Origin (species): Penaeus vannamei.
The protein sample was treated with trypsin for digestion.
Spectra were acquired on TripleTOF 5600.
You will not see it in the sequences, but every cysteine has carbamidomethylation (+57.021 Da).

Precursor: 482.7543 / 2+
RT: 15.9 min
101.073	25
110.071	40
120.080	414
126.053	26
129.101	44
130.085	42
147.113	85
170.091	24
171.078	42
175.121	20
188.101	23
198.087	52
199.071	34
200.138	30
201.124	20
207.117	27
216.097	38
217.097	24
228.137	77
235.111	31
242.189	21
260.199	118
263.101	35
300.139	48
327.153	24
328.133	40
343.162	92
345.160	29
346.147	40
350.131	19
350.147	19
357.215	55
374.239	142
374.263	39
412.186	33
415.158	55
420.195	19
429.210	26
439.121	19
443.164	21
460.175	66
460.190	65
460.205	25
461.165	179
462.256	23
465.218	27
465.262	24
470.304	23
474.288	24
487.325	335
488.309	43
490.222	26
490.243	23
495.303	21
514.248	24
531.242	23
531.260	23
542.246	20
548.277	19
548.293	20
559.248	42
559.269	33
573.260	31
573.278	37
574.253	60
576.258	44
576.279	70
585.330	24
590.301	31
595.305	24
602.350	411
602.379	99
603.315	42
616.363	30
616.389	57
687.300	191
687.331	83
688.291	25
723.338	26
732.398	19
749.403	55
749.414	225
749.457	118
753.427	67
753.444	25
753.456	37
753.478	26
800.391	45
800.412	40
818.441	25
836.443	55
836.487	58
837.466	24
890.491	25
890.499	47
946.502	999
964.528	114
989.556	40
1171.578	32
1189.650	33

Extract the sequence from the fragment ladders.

The precursor appears at m/z 482.7543 with charge 2+; its neutral mass is 963.494 Da.

Series: y; read from: C-terminus; start: water plus a proton (19.018):
y1 147.113: +128.095 = K
y2 260.199: +113.086 = L/I
y3 374.239: +114.040 = N
y4 487.325: +113.086 = L/I
y5 602.350: +115.025 = D
y6 749.414: +147.064 = F
y7 836.443: +87.029 = S
MH+ exceeds the last y ion by 128.06, corresponding to Q

matched_peptide = QSFDLNIK; calculated_mass = 963.503 Da. Caveat: nothing in these steps tells L from I.

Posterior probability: 0.90
Ions assigned: y1 +K = 147.113 | y2 +I = 260.199 | y3 +N = 374.239 | y4 +L = 487.325 | y5 +D = 602.350 | y6 +F = 749.414 | y7 +S = 836.443 | b2 +QS = 216.097 | y1-H2O = 129.101 | y1-NH3 = 130.085 | y3-NH3 = 357.215 | y4-NH3 = 470.304 | y5-NH3 = 585.330 | y6-NH3 = 732.398 | y7-H2O = 818.441 | b2-H2O = 198.087 | b2-NH3 = 199.071 | b3-H2O = 345.160 | b4-H2O = 460.190 | b4-NH3 = 461.165 | b5-H2O = 573.260 | b5-NH3 = 574.253 | b6-H2O = 687.300 | b6-NH3 = 688.291 | b7-H2O = 800.391 | a2 = 188.101 | internal FD = 263.101 | internal DLN = 343.162 | F immonium = 120.080